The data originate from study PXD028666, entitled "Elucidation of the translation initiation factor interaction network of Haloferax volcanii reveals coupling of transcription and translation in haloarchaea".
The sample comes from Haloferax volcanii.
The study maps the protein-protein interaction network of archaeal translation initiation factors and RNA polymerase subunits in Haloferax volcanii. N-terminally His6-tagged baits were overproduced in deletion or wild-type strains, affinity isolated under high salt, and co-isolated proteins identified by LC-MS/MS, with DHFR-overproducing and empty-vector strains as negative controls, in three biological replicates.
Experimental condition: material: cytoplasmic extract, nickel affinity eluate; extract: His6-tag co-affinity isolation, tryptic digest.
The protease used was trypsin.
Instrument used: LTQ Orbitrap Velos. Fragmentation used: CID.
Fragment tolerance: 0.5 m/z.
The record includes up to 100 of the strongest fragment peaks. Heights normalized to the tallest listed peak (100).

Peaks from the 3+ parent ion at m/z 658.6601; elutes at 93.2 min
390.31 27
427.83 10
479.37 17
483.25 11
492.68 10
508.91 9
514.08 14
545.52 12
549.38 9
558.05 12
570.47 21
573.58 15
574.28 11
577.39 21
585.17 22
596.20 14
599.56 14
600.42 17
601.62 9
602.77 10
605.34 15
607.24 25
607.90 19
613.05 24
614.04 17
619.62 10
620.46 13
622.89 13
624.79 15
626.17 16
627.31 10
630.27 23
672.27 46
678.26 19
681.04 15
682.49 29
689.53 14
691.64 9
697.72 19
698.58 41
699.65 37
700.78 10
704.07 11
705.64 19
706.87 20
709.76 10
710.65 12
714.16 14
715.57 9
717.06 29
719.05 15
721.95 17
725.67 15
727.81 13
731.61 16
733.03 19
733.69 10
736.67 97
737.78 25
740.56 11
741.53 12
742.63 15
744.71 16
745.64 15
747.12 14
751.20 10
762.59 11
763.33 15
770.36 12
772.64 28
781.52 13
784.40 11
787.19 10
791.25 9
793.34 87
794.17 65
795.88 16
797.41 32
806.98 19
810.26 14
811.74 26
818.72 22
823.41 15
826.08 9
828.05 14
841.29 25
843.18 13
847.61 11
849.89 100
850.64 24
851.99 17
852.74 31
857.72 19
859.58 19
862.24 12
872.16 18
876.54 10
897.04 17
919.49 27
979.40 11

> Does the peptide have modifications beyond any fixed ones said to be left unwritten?
The answer is yes: oxidation on M1.

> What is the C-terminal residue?
Arginine, symbol R.

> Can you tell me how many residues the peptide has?
The peptide is 16 residues long.

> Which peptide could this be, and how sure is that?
{"M(ox)ELLEEVMERPPESIR": "99%"}

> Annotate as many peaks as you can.
b3: 390.31
y11^2+: 672.27
y6: 698.58
y12^2+: 736.67
y13^2+: 793.34
y14^2+: 849.89

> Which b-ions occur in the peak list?
b3.

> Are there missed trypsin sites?
No missed sites.

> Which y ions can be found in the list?
y6, y11, y12, y13 and y14.